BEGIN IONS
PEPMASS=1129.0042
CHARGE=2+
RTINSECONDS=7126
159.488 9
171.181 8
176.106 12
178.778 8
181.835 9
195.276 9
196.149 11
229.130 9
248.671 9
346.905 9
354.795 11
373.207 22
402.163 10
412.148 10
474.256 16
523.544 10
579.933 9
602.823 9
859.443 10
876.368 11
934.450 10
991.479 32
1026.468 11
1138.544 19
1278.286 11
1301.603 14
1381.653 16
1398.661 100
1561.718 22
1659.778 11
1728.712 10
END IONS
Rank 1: FTSGSSEYPYFGTMLDTPEK - probable
Molecular formula: C102H145N21O35S; Calculated mass: 2255.9933 Da; Error: +0.3 ppm; Explained intensity: 50%; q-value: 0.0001; Protein match: Transferrin receptor protein 1 (LOC115573414, A0A671UQF5); Protein positions: 558-577; Order taken from the database: F1-E7, T13-D16, P18-K20
What each peak is:
y3	373.207
y4	474.256
y8	934.450
y9	991.479
y10	1138.544
y11	1301.603
y12	1398.661
y13	1561.718

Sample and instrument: The specimen is from Sparus aurata. Conditions of this sample: material: liver; trial: hypoxia; time: 48 h. Protein cleavage by trypsin. Instrument = Q Exactive.